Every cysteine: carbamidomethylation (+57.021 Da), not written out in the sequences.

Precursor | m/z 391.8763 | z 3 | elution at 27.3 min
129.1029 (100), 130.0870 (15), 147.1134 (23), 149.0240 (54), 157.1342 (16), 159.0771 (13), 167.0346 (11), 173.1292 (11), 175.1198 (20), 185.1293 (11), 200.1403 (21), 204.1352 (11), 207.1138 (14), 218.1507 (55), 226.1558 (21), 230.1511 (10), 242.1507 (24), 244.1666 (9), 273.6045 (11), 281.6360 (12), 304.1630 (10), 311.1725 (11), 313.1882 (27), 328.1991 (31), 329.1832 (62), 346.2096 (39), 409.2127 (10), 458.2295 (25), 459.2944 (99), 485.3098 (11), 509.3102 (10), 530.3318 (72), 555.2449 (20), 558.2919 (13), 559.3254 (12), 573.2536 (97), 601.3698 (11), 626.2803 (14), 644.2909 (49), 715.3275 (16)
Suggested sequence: KAEEDAALQAK (confidence 99%)
Mods: none
Molecular formula: C49H84N14O19
Theoretical neutral mass: 1172.6037 Da
Share of listed intensity explained: 77%
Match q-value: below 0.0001
Order not fixed by the main ion series: K1-A2
Fragment ions: 147.1134 [y1+] | 218.1507 [y2+] | 346.2096 [y3+] | 459.2944 [y4+] | 230.1511 [y4++] | 530.3318 [y5+] | 601.3698 [y6+] | 200.1403 [b2+] | 329.1832 [b3+] | 458.2295 [b4+] | 573.2536 [b5+] | 644.2909 [b6+] | 715.3275 [b7+] | 129.1029 [y1-H2O+] | 130.0870 [y1-NH3+] | 328.1991 [y3-H2O+] | 311.1725 [b3-H2O+] | 555.2449 [b5-H2O+] | 626.2803 [b6-H2O+] | 157.1342 [int AL-CO] | 185.1293 [int AL] | 242.1507 [int LQ] | 313.1882 [int ALQ]

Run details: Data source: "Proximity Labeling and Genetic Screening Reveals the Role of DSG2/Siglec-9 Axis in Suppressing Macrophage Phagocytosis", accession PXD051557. organism=Homo sapiens. Digest: trypsin. Fragment spectra were generated by HCD and measured on Q Exactive.